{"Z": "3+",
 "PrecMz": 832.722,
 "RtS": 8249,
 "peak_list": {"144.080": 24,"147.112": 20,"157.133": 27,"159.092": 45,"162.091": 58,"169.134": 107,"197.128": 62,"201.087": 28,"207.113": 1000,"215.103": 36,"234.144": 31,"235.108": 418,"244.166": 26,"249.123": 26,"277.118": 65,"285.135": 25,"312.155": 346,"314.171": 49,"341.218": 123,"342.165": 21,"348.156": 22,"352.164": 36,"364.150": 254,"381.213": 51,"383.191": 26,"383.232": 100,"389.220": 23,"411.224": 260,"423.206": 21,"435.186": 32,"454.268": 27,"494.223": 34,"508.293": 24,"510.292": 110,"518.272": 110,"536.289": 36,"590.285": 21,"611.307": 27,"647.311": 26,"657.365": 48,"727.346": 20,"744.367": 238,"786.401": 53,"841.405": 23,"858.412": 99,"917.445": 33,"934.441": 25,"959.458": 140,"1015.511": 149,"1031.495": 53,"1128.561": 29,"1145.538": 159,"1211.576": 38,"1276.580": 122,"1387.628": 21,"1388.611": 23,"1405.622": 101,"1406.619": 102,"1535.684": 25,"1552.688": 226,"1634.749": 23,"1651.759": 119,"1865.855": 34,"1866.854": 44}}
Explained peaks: 147.11 (y1 +K), 234.14 (y2 +S), 381.21 (y3 +F), 518.27 (y4 +H), 647.31 (y5 +E), 744.37 (y6 +P), 858.41 (y7 +N), 959.46 (y8 +T), 1145.54 (y9 +W), 1276.58 (y10 +M), 1405.62 (y11 +E), 1552.69 (y12 +F), 1651.76 (y13 +V), 1865.86 (y15 +DV), 1031.50 (y17++ +PV), 235.11 (b2 +SF), 364.15 (b3 +E), 435.19 (b4 +A), 727.35 (y6-NH3), 207.11 (a2), 169.13 (int(PV-CO)), 197.13 (int(PV)), 201.09 (int(EA)), 215.10 (int(VD)), 249.12 (int(FE-CO)), 277.12 (int(FE)), 285.14 (int(HF)), 312.16 (int(PVD)), 314.17 (int(VDV)), 348.16 (int(FEA)), 383.19 (int(APVD)), 411.22 (int(PVDV)), 510.29 (int(PVDVV)), 657.37 (int(PVDVVF)), 159.09 (imm. W), 1406.62 (y11 M+1), 1866.85 (y15 M+1)
Peptide call: SFEAPVDVVFEMWTNPEHFSK, firm
Modified residues: none; Bond coverage: 17 of 20; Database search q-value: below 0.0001; Organism: Bdellovibrio bacteriovorus; Observed mass: 2495.144 Da; Order not fixed by the main ion series: S1-F2, P5-V6, D7-V8
Probably co-isolated: AIFGFIPDSDLFPPK [z=2] - 244.17 (y2), 341.22 (y3), 389.22 (b4), 536.29 (b5), 1015.51 (y9)

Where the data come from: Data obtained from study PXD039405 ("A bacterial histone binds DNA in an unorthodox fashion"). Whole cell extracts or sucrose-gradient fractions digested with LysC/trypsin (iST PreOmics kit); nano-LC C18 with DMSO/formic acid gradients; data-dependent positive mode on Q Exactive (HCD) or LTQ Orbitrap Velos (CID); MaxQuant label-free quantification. Sample conditions: organism: Bdellovibrio bacteriovorus; material: cells; extract: whole cell extract; method: Q Exactive, HCD, 120 min gradient. The protease here was trypsin. Peptides were fragmented with HCD.